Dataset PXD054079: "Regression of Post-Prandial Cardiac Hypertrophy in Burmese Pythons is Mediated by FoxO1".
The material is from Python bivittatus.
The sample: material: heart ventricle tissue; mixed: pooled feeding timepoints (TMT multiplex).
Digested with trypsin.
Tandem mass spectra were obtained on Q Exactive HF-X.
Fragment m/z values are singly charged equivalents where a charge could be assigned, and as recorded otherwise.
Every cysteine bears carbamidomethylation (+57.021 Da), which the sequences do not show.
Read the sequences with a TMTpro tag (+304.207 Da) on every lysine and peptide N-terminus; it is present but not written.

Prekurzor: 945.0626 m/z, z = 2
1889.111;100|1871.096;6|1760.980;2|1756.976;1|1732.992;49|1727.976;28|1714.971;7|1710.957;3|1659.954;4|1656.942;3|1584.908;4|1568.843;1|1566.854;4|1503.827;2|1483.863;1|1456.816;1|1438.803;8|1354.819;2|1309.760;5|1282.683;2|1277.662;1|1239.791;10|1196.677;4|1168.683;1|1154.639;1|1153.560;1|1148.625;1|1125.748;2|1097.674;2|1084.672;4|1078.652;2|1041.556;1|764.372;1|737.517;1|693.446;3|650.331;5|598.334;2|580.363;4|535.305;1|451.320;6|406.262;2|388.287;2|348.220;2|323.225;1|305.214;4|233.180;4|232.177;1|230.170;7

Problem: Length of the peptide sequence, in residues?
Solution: Its length is 8 residues.

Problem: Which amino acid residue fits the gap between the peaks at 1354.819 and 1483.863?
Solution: Observed 129.044, residue mass 129.043, matched to glutamate (E).

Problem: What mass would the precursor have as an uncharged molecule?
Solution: Mass (neutral) 1888.111 Da, computed as (m/z − 1.00728) × 2.

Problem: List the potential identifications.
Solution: {"TEDNKIEK": "very high"}

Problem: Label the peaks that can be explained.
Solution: 305.214 = tag ion; 406.262 = b1; 451.320 = y1; 535.305 = b2; 580.363 = y2; 650.331 = b3; 693.446 = y3; 764.372 = b4; 1125.748 = y4; 1168.683 = a5; 1196.677 = b5; 1239.791 = y5; 1309.760 = b6; 1354.819 = y6; 1438.803 = b7; 1483.863 = y7; 1889.111 = precursor

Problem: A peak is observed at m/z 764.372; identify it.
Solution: The peak at m/z 764.372 is assigned to b4, which represents the first 4 residues (TEDN), charge 1+.

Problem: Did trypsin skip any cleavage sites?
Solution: 1: after K5.

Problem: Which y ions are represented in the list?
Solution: y1, y2, y3, y4, y5, y6 and y7.